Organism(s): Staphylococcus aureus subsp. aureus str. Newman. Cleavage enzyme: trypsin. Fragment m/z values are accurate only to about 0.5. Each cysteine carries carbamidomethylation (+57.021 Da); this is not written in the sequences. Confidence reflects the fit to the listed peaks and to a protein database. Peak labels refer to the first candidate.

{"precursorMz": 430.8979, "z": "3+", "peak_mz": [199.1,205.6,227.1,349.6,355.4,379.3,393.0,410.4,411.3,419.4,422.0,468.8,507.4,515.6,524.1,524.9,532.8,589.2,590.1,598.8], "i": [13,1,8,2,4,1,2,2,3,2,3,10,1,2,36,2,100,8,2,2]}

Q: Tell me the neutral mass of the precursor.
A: Take the m/z, subtract 1.00728, multiply what remains by 3, and you get 1289.672 Da.

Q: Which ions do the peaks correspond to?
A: 411.3 -> y7^2, 468.8 -> y8^2, 532.8 -> y9^2, 589.2 -> y10^2, 227.1 -> b2, 355.4 -> b3, 393.0 -> b7^2, 524.1 -> y9-H2O^2, 199.1 -> a2

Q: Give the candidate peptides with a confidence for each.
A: {"LIQDSNLQGHR[+10.0083]": "secure"}

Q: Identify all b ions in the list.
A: b2, b3 and b7.

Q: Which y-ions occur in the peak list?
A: y7, y8, y9 and y10.